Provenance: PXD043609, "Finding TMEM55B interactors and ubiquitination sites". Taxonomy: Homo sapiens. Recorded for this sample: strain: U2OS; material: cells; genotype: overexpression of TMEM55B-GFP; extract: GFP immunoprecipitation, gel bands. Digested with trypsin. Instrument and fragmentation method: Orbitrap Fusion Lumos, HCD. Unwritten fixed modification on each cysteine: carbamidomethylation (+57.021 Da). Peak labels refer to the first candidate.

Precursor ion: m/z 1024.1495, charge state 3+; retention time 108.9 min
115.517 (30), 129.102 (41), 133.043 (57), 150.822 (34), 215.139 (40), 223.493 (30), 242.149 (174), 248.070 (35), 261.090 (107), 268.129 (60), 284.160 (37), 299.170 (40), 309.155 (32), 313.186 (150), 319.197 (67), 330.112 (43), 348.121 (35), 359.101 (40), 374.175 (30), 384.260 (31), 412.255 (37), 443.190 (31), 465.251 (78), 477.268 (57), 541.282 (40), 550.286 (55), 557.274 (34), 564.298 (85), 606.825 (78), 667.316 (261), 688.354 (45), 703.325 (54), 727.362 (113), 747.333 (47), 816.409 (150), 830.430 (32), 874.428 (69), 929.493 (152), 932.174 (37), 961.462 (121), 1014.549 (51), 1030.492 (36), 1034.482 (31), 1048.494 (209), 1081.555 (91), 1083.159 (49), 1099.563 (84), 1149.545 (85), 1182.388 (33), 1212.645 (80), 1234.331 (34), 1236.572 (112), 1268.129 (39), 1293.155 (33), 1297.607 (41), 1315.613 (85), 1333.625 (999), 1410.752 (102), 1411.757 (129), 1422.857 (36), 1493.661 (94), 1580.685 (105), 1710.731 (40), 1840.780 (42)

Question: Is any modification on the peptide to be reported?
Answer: None.

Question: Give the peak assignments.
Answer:
* 129.102 = y1-H2O
* 133.043 = imm(C(cam))
* 215.139 = int. TI
* 242.149 = b2
* 248.070 = int. SC
* 261.090 = int. ME
* 299.170 = int. QAV
* 313.186 = b3
* 319.197 = y3
* 330.112 = int. MES-H2O
* 348.121 = int. MES
* 374.175 = int. IME
* 384.260 = a4
* 412.255 = b4
* 477.268 = y5
* 564.298 = y6
* 667.316 = y13++
* 703.325 = b6
* 727.362 = y7
* 747.333 = y14++
* 816.409 = b7
* 874.428 = y8
* 929.493 = b8
* 961.462 = y9
* 1048.494 = y10
* 1099.563 = b10-H2O
* 1149.545 = y11
* 1212.645 = b11-H2O
* 1236.572 = y12
* 1315.613 = y13-H2O
* 1333.625 = y13
* 1493.661 = y14
* 1580.685 = y15
* 1840.780 = y17

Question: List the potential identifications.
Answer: LQAVMCIISTIMESCPSTSSFYSSATAK [confident, 99%]

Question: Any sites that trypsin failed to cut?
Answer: Count: 0.

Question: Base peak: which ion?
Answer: m/z 1333.625 represents y13, namely the last 13 residues (PSTSSFYSSATAK), charge 1+.

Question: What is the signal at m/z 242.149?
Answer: m/z 242.149 is assigned as b2, that is, the first 2 residues (LQ), charge 1+.

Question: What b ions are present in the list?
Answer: b2, b3, b4, b6, b7 and b8.